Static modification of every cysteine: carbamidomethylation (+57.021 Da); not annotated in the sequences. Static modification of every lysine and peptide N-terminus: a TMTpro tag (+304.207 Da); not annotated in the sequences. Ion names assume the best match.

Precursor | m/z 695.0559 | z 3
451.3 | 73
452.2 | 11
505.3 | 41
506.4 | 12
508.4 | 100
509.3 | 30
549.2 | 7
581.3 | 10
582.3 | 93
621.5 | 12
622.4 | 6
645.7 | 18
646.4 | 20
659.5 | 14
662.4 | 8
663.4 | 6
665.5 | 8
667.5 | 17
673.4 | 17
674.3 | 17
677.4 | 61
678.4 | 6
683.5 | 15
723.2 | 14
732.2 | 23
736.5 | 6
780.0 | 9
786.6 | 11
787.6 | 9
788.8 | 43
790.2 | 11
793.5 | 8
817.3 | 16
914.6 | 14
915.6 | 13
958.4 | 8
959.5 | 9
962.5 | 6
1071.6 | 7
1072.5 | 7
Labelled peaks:
451.3 → y_1+
452.2 → y_1+ isotope
505.3 → b_2+
506.4 → b_2+ isotope
508.4 → y_2+
509.3 → y_2+ isotope
621.5 → y_3+
622.4 → y_3+ isotope
665.5 → b_11-H2O++
673.4 → b_4+
732.2 → b_12++
736.5 → y_4+
786.6 → b_5+
788.8 → b_13++
790.2 → y_13++
793.5 → y_5+
914.6 → b_6+
1071.6 → b_8-NH3+
What it could be:
1. SIPALQSSDSGDLGK 99%
Modified residues: only the fixed ones
Calculated monoisotopic mass: 2082.1454 Da
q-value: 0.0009
Protein match: Zinc finger transcription factor Trps1 (TRPS1, Q9UHF7)
Protein positions: 382-396
Order not shown by the fragments: S1-I2, P3-A4, S7-S10

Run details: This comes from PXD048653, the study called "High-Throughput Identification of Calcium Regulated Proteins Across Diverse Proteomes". Organism: Homo sapiens. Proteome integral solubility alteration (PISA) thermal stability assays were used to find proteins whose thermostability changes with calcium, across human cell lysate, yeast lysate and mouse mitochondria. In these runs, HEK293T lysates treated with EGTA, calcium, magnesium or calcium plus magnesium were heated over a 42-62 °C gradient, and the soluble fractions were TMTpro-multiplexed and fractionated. Experimental condition: strain: HEK293T; material: cell lysate, soluble fraction after heating; treatment: thermal gradient 42-62 °C (PISA); fraction: 3. Digestion protease: trypsin. Which instrument and fragmentation? Orbitrap Eclipse and CID. Fragment masses are of low resolution, good to about 0.5 m/z.